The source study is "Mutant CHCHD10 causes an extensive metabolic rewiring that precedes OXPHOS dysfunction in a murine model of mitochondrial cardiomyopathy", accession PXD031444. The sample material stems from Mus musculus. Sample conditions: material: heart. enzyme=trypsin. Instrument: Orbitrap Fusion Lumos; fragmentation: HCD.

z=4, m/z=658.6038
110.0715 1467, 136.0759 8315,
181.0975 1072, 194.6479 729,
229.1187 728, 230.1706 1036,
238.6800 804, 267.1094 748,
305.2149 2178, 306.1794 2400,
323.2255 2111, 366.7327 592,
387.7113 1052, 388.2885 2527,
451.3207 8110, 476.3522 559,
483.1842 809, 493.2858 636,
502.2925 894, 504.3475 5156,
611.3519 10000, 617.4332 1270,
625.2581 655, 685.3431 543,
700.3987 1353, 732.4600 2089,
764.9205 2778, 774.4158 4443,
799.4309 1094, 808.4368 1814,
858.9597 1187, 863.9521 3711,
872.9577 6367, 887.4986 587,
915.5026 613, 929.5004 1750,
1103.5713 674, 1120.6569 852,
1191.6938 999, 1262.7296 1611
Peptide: K[+304.2071]ALDSTTVAAHESEIYC[+57.0215]K[+304.2071], 75%; or [+304.2071]-KALDSTTVAAHESEIYC[+57.0215]K[+304.2071], 25%
Species: Mus musculus
Identified fragments (first sequence):
H immonium 110.0715
Y immonium 136.0759
int. LD 229.1187
int. HE 267.1094
cleaved tag 305.2149
y_2++ 306.1794
b_4++ 366.7327
y_3++ 387.7113
y_1+ 451.3207
a_2+ 476.3522
int. HESE 483.1842
b_7-H2O++ 502.2925
b_2+ 504.3475
y_2+ 611.3519
b_3+ 617.4332
y_8++ 685.3431
b_11++ 700.3987
b_4+ 732.4600
b_12++ 764.9205
y_3+ 774.4158
b_13-H2O++ 799.4309
b_13++ 808.4368
b_14-H2O++ 863.9521
b_14++ 872.9577
y_4+ 887.4986
b_15++ 929.5004
y_6+ 1103.5713
b_8+ 1120.6569
b_9+ 1191.6938
b_10+ 1262.7296